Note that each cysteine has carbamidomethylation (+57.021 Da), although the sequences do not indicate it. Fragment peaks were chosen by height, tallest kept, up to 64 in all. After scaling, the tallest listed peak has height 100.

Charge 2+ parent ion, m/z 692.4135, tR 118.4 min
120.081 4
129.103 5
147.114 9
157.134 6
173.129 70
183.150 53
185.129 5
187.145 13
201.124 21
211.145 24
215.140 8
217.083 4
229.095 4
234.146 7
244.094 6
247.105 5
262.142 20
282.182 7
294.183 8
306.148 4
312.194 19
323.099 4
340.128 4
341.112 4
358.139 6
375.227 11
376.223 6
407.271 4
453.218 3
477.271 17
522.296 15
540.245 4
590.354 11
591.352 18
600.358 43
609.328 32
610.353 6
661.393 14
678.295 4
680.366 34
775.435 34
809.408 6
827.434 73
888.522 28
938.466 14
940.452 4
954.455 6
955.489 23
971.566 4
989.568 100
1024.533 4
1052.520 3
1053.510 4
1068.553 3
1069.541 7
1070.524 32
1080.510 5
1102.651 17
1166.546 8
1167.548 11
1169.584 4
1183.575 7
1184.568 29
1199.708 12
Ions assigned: {"y10": 989.568, "y12++": 600.358, "y8": 775.435, "y9": 888.522, "PIT internal": 312.194, "y12-H2O++": 591.352, "y11": 1102.651, "y5": 477.271, "y7": 661.393, "y12": 1199.708, "y6": 590.354, "y1": 147.114, "PIT-H2O internal": 294.183, "y2": 234.146, "b3": 282.182, "y4": 376.223, "a2": 157.134, "b2": 185.129, "y1-H2O": 129.103, "y10-H2O": 971.566}
Candidates, best first:
#1 LAPITLNAITAASK | 0.99
Elemental formula: C62H110N16O19 | Precursor mass error: -0.6 ppm | Intensity explained: 38% | Bonds covered: 11 of 13 | Protein: Probable electron transfer flavoprotein subunit alpha, mitochondrial (F27D4.1, Q93615) | Residues: 34-47 | Protein's organism: Caenorhabditis elegans | Precursor neutral mass: 1382.812 Da

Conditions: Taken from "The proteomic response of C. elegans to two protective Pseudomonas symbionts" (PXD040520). The sample material stems from Caenorhabditis elegans. Digest: trypsin. The measurements used Orbitrap Fusion Lumos as the mass spectrometer and HCD for fragmentation.